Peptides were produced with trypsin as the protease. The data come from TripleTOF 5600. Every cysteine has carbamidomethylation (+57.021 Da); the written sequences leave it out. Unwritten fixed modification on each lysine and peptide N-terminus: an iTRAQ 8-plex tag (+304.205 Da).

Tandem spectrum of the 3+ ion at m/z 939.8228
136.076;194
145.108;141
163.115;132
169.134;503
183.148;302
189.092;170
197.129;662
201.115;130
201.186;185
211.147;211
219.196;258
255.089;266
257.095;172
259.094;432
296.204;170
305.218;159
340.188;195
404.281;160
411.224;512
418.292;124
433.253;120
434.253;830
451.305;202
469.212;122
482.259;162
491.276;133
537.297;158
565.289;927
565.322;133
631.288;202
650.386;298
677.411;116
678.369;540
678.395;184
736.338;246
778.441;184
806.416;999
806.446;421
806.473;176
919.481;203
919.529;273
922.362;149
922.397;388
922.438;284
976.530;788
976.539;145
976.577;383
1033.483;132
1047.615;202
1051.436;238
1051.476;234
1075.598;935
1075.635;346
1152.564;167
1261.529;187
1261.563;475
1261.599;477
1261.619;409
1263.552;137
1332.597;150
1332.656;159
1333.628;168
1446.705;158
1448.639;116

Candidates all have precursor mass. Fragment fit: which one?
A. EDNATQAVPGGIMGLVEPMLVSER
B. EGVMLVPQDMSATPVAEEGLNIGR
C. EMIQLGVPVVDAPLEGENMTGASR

Final answer: C, EMIQLGVPVVDAPLEGENMTGASR. Matches among the b and y ions: 1 for A, 2 for B and 13 for C.

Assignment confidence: 99%
Ion assignments: 736.338 [y7], 922.397 [y9], 1051.436 [y10], 1261.599 [y12], 631.288 [y12(2+)], 1332.597 [y13], 434.253 [b1], 565.289 [b2], 678.369 [b3], 806.446 [b4], 919.529 [b5], 976.539 [b6], 1075.598 [b7], 537.297 [a2], 650.386 [a3], 778.441 [a4], 1047.615 [a7], 482.259 [int. PVVDA]